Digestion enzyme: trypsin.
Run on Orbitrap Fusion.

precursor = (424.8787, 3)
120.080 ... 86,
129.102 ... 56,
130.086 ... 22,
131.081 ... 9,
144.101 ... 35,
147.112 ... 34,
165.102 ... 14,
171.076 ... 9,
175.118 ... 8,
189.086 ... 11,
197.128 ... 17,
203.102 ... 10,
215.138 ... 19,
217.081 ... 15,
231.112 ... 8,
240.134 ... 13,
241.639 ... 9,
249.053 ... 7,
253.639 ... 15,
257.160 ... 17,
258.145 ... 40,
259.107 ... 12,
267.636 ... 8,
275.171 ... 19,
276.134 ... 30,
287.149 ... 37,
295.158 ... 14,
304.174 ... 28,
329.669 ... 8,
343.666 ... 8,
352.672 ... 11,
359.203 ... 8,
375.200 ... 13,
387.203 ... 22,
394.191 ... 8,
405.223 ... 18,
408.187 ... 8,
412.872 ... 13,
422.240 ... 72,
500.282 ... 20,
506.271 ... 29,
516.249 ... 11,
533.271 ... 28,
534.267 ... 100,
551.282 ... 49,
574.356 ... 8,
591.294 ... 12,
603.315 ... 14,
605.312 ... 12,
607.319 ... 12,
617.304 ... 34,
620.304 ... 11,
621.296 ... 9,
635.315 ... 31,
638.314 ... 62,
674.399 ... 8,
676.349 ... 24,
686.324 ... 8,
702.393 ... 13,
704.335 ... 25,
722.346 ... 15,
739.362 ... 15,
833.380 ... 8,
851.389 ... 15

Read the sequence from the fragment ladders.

The 3+ precursor ion, m/z 424.8787, has neutral mass 1271.614 Da.

Here is the y series, read from the C-terminus and starting from water plus a proton (19.018):
y1 147.112: +128.094 = K
y2 275.171: +128.059 = Q
y3 422.240: +147.069 = F
y4 551.282: +129.042 = E
y5 638.314: +87.032 = S
y6 739.362: +101.048 = T
Last y ion to MH+: 533.26 = residues not identified by this step

Reading from the N-terminal end, the b series starts at a proton (1.007):
b2 304.174: +303.167 = perhaps F + R (order unknown)
b3 405.223: +101.049 = T
b4 534.267: +129.044 = E
b5 635.315: +101.048 = T
b6 722.346: +87.031 = S
b7 851.389: +129.043 = E
From the final b ion to the full peptide (MH+, water subtracted): 403.22 = residues not identified by this step

These steps get as far as {303.167}TETSEFQK, leaving the gaps open.

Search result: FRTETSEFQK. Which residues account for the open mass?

FR accounts for the 303.167 gap (calc. 303.170).
Calculated mass 1271.615 Da; observed 1271.614 Da.

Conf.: 99%
Fragment matches: imm F (120.08) | y1-H2O+ (129.10) | y1-NH3+ (130.09) | y1+ (147.11) | internal TS-H2O (171.08) | internal TS (189.09) | internal SE (217.08) | y2-H2O+ (257.16) | y2-NH3+ (258.15) | b4++ (267.64) | y2+ (275.17) | internal FQ (276.13) | b2-NH3+ (287.15) | b2+ (304.17) | b6-H2O++ (352.67) | b3+ (405.22) | y3+ (422.24) | a4+ (506.27) | y4-H2O+ (533.27) | b4+ (534.27) | y4+ (551.28) | a5+ (607.32) | b5-H2O+ (617.30) | y5-H2O+ (620.30) | b5+ (635.32) | y5+ (638.31) | b6-H2O+ (704.34) | b6+ (722.35) | y6+ (739.36) | b7-H2O+ (833.38) | b7+ (851.39)